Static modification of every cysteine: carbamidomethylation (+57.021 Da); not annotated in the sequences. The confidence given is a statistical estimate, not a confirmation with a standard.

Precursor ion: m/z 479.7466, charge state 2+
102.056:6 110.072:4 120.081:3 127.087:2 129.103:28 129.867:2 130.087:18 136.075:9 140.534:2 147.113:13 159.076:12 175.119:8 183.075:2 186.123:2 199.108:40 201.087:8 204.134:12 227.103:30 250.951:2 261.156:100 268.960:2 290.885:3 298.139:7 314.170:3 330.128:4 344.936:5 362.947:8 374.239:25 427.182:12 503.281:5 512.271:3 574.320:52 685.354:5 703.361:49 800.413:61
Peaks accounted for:
mz,ion
147.113,y1+ +K
204.134,y2+ +G
261.156,y3+ +G
374.239,y4+ +L
503.281,y5+ +E
574.320,y6+ +A
703.361,y7+ +E
800.413,y8+ +P
159.076,b2+ +SA
129.103,y1-H2O+
130.087,y1-NH3+
186.123,y2-H2O+
685.354,y7-H2O+
183.075,internal EA-H2O
199.108,internal PE-CO
201.087,internal EA
227.103,internal PE
298.139,internal APE
314.170,internal AEL
330.128,internal EAE
427.182,internal PEAE
102.056,Imm-E
Possible identities:
#1 SAPEAELGGK	0.99
Calculated mass: 957.4767 Da
Bonds covered: 8 of 9
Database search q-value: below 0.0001
Stretches of unproven order: S1-A2

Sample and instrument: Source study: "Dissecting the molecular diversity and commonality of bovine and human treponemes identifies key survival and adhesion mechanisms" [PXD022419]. The sample: material: cell pellet. The peptides come from proteins digested with trypsin. Recorded on Q Exactive.